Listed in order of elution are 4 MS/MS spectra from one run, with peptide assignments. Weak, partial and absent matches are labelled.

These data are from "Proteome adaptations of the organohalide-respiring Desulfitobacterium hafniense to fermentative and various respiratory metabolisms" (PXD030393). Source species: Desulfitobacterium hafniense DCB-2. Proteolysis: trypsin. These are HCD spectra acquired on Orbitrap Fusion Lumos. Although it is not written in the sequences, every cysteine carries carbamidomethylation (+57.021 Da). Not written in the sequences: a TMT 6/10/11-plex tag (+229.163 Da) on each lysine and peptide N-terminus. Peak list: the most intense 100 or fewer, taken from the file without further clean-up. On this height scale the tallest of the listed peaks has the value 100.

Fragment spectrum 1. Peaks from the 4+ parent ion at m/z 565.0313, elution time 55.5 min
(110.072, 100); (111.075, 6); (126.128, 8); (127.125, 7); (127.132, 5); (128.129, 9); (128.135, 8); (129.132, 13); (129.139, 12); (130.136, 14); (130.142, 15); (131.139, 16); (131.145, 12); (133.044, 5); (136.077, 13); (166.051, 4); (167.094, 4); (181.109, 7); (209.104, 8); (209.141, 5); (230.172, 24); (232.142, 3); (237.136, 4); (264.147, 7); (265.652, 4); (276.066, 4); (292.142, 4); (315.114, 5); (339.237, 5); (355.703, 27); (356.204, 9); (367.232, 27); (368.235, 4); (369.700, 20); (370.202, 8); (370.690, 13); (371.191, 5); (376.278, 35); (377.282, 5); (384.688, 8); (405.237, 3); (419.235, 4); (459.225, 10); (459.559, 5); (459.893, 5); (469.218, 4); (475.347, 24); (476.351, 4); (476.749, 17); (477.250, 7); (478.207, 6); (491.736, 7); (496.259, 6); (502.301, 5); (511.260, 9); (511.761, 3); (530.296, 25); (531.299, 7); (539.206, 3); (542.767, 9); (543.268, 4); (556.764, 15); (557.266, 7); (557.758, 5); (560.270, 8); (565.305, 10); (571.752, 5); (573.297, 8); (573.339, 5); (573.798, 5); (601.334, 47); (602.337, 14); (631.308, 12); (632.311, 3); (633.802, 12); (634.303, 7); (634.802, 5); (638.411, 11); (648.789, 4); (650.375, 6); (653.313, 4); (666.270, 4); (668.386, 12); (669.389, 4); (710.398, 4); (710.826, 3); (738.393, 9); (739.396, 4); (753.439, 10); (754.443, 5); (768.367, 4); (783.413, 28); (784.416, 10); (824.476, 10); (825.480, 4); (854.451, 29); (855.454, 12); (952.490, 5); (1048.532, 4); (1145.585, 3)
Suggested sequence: HYAHEDCPGHADYVK, probability 75%
Fragment annotation:
376.278: y1
475.347: y2
638.411: y3
753.439: y4
824.476: y5
367.232: b1
530.296: b2
265.652: b2(2+)
601.334: b3
738.393: b4
369.700: b4(2+)
491.736: b6(2+)
571.752: b7(2+)
648.789: b9(2+)
339.237: a1
502.301: a2
573.339: a3
710.398: a4
181.109: int AH-28
209.104: int AH
276.066: int DC
292.142: int PGH
315.114: int CPG
478.207: int PGHAD
110.072: immonium H
133.044: immonium C(cam)
136.077: immonium Y
230.172: whole tag
126.128: tag reporter
127.125: tag reporter
127.132: tag reporter
128.129: tag reporter
128.135: tag reporter
129.132: tag reporter
129.139: tag reporter
130.136: tag reporter
130.142: tag reporter
131.139: tag reporter
131.145: tag reporter
111.075: immonium H 13C
368.235: b1 13C
370.202: b4(2+) 13C
377.282: y1 13C
476.351: y2 13C
531.299: b2 13C
602.337: b3 13C
739.396: b4 13C
754.443: y4 13C
825.480: y5 13C

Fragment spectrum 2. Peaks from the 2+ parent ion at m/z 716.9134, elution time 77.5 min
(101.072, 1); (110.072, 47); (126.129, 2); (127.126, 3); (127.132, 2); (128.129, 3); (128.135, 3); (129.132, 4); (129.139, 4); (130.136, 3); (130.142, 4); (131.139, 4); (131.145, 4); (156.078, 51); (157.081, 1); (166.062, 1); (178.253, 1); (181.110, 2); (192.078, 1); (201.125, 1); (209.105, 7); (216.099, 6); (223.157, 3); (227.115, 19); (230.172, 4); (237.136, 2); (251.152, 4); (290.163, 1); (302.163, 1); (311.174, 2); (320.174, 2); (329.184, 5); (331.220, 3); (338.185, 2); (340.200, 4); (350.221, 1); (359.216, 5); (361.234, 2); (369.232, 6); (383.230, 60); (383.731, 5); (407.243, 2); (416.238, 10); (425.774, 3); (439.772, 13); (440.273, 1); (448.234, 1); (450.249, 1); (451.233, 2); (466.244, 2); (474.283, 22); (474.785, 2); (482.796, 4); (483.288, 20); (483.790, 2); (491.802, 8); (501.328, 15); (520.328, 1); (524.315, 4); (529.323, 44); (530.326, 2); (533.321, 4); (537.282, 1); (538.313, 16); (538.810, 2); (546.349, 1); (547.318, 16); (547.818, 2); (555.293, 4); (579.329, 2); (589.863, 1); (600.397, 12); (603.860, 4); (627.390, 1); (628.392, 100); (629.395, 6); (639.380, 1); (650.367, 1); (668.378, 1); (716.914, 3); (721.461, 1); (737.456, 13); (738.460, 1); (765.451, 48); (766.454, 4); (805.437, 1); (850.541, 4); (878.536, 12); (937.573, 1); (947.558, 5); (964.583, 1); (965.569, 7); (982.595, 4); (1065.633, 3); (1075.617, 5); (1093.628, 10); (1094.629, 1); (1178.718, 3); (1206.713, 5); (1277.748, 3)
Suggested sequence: EGLVHISQLAH, probability 99%
Modifications: only the fixed ones
Precursor mass error: +6.0 ppm
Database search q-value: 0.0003
Fragment annotation:
156.078: y1
227.115: y2
340.200: y3
555.293: y5
668.378: y6
805.437: y7
359.216: b1
416.238: b2
529.323: b3
628.392: b4
765.451: b5
383.230: b5(2+)
878.536: b6
439.772: b6(2+)
965.569: b7
483.288: b7(2+)
1093.628: b8
547.318: b8(2+)
1206.713: b9
603.860: b9(2+)
1277.748: b10
639.380: b10(2+)
209.105: y2-18
450.249: y4-18
451.233: y4-17
537.282: y5-18
650.367: y6-18
947.558: b7-18
474.283: b7-18(2+)
1075.617: b8-18
538.313: b8-18(2+)
331.220: a1
501.328: a3
600.397: a4
737.456: a5
850.541: a6
937.573: a7
1065.633: a8
1178.718: a9
716.914: precursor(2+)
201.125: int IS
216.099: int SQ
223.157: int HI-28
237.136: int VH
251.152: int HI
311.174: int ISQ-18
320.174: int HIS-18
329.184: int ISQ
338.185: int HIS
350.221: int LVH
407.243: int GLVH
466.244: int HISQ
101.072: immonium Q
110.072: immonium H
230.172: whole tag
126.129: tag reporter
127.126: tag reporter
127.132: tag reporter
128.129: tag reporter
128.135: tag reporter
129.132: tag reporter
129.139: tag reporter
130.136: tag reporter
130.142: tag reporter
131.139: tag reporter
131.145: tag reporter
157.081: y1 13C
383.731: b5(2+) 13C
440.273: b6(2+) 13C
474.785: b7-18(2+) 13C
483.790: b7(2+) 13C
530.326: b3 13C
538.810: b8-18(2+) 13C
547.818: b8(2+) 13C
629.395: b4 13C
738.460: a5 13C
766.454: b5 13C
1094.629: b8 13C

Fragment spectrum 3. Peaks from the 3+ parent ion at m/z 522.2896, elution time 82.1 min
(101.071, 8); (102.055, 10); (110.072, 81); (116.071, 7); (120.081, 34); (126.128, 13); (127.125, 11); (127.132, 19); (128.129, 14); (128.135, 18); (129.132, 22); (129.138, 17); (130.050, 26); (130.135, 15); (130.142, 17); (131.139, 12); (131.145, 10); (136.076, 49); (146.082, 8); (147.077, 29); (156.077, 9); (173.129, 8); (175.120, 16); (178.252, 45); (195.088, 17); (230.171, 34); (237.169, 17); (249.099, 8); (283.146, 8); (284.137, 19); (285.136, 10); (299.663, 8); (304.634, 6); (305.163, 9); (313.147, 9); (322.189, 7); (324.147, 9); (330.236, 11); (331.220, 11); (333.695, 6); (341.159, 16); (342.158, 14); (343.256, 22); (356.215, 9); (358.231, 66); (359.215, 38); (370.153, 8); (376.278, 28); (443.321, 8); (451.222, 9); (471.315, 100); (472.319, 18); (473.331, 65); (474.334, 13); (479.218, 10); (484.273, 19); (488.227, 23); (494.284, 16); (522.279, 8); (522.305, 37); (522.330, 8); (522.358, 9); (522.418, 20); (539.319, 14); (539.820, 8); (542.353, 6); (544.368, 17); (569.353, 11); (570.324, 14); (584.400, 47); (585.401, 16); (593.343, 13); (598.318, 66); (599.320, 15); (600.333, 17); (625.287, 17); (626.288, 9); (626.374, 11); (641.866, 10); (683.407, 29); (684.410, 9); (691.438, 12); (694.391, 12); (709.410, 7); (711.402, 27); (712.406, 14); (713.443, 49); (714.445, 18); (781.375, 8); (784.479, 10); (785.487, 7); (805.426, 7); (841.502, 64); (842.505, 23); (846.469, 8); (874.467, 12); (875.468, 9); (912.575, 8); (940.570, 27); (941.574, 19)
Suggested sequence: QLLEAGVHFGHQ, probability 99%
Modifications: only the fixed ones
Precursor mass error: +7.0 ppm
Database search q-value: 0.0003
Fragment annotation:
147.077: y1
284.137: y2
341.159: y3
488.227: y4
625.287: y5
313.147: y5(2+)
781.375: y7
358.231: b1
471.315: b2
584.400: b3
713.443: b4
784.479: b5
841.502: b6
940.570: b7
539.319: b8(2+)
304.634: y5-17(2+)
330.236: a1
443.321: a2
912.575: a7
195.088: int GH
285.136: int HF
342.158: int HFG
479.218: int HFGH
101.071: immonium Q
102.055: immonium E
110.072: immonium H
120.081: immonium F
230.171: whole tag
126.128: tag reporter
127.125: tag reporter
127.132: tag reporter
128.129: tag reporter
128.135: tag reporter
129.132: tag reporter
129.138: tag reporter
130.135: tag reporter
130.142: tag reporter
131.139: tag reporter
131.145: tag reporter
472.319: b2 13C
539.820: b8(2+) 13C
585.401: b3 13C
626.288: y5 13C
714.445: b4 13C
785.487: b5 13C
842.505: b6 13C
941.574: b7 13C

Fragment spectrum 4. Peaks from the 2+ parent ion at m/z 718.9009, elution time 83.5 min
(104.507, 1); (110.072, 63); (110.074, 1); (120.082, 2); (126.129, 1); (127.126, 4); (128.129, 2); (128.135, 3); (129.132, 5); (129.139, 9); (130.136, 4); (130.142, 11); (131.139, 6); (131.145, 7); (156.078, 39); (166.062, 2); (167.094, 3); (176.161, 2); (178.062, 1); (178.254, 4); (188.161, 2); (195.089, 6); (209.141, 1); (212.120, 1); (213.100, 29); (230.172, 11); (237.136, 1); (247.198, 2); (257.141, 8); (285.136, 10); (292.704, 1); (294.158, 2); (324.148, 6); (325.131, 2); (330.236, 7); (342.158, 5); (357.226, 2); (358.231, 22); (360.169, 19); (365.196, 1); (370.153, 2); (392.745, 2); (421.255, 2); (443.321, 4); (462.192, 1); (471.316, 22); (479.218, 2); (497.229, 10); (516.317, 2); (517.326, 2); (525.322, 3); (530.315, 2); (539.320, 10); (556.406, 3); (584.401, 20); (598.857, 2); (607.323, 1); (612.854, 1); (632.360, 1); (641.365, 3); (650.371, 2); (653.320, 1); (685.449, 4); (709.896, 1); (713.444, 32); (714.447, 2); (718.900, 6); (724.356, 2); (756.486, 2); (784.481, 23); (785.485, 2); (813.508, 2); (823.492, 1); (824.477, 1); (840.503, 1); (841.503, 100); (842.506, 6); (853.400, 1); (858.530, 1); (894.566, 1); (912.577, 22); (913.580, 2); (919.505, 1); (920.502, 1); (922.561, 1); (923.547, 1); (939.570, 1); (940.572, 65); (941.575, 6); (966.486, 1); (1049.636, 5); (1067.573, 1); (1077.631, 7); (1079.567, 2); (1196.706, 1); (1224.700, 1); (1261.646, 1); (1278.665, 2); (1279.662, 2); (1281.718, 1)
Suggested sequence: QLLEAGVHFGH, probability 99%
Modifications: only the fixed ones
Precursor mass error: +6.8 ppm
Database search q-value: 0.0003
Fragment annotation:
156.078: y1
213.100: y2
360.169: y3
497.229: y4
653.320: y6
724.356: y7
853.400: y8
966.486: y9
1079.567: y10
358.231: b1
471.316: b2
584.401: b3
713.444: b4
784.481: b5
841.503: b6
940.572: b7
1077.631: b8
539.320: b8(2+)
1224.700: b9
612.854: b9(2+)
1281.718: b10
641.365: b10(2+)
195.089: y2-18
342.158: y3-18
479.218: y4-18
823.492: b6-18
824.477: b6-17
922.561: b7-18
923.547: b7-17
530.315: b8-18(2+)
632.360: b10-18(2+)
330.236: a1
443.321: a2
556.406: a3
685.449: a4
756.486: a5
813.508: a6
912.577: a7
1049.636: a8
1196.706: a9
709.896: precursor-18(2+)
718.900: precursor(2+)
209.141: int VH-28
237.136: int VH
257.141: int HF-28
285.136: int HF
294.158: int GVH
365.196: int AGVH
110.072: immonium H
120.082: immonium F
230.172: whole tag
126.129: tag reporter
127.126: tag reporter
128.129: tag reporter
128.135: tag reporter
129.132: tag reporter
129.139: tag reporter
130.136: tag reporter
130.142: tag reporter
131.139: tag reporter
131.145: tag reporter
714.447: b4 13C
785.485: b5 13C
842.506: b6 13C
913.580: a7 13C
941.575: b7 13C